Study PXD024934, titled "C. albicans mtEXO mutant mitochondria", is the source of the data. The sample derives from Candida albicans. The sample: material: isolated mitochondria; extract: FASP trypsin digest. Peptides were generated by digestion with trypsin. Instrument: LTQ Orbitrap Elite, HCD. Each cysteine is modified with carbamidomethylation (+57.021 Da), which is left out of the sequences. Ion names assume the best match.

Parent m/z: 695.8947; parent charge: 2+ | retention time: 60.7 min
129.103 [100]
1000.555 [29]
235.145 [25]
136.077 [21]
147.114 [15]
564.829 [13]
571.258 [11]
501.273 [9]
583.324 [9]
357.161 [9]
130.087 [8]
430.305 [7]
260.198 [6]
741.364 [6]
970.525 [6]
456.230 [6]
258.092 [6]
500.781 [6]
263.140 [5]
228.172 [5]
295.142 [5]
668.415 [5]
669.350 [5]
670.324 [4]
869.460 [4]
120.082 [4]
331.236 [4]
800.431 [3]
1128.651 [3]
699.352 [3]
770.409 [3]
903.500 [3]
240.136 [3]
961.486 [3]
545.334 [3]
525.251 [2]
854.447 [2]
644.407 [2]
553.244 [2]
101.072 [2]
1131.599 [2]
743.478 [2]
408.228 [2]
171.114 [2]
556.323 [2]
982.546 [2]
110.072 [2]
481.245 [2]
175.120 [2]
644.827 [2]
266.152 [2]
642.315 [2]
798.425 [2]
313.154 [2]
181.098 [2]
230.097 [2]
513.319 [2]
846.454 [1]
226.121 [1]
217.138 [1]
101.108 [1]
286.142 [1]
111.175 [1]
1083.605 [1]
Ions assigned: 101.108 -> imm(K), 129.103 -> y_1-H2O, 130.087 -> y_1-NH3, 136.077 -> imm(Y), 147.114 -> y_1, 171.114 -> int. VA, 228.172 -> int. VK, 230.097 -> int. PC-CO, 235.145 -> a_2, 258.092 -> int. PC, 260.198 -> y_2, 263.140 -> b_2, 286.142 -> int. DVA, 331.236 -> y_3, 357.161 -> int. PCV, 430.305 -> y_4, 456.230 -> int. PCVV, 481.245 -> b_8++, 500.781 -> y_9++, 545.334 -> y_5, 564.829 -> y_10++, 571.258 -> int. PCVVD, 644.407 -> y_6, 670.324 -> int. PCVVDV, 846.454 -> b_7, 903.500 -> y_8, 961.486 -> b_8, 982.546 -> y_9-H2O, 1000.555 -> y_9, 1128.651 -> y_10, 1131.599 -> b_10
Proposed peptides: {"YVKPCVVDVAIK": 0.99}
PTMs: only the fixed ones | Calculated mass: 1389.7690 Da | Mass error: +4.2 ppm | Matched intensity: 75% | Bond coverage: 9 of 11 | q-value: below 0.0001 | Observed mass: 1389.775 Da